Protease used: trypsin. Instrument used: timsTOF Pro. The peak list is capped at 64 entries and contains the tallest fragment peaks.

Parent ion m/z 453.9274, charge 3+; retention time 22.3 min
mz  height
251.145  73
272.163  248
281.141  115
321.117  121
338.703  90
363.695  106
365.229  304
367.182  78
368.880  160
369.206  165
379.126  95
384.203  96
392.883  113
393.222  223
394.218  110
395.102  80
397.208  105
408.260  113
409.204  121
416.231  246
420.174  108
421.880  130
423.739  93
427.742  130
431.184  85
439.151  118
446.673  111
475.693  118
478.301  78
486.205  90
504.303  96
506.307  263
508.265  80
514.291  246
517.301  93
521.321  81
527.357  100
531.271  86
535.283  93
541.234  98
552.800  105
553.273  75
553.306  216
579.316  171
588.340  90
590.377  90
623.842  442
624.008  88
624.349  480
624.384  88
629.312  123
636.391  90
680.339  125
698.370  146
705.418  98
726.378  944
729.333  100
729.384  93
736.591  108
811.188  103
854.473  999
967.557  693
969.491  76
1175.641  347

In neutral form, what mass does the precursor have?
The m/z less the proton mass (1.00728), all multiplied by 3, is 1358.760 Da.

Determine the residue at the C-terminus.
Arginine (R)

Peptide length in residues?
Length: 12 residues.

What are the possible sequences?
IAAHIKPDLEPR
How sure: 99%

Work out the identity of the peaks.
854.473 is y_7, 726.378 is y_6, 967.557 is y_8, 624.349 is y_11++ 13C, 623.842 is y_11++, 1175.641 is y_10, 365.229 is a_4, 506.307 is b_5, 416.231 is y_11+++, 514.291 is y_4, 393.222 is b_4, 579.316 is y_10-H2O++, 427.742 is y_7++, 363.695 is y_6++, 423.739 is b_8++, 588.340 is y_10++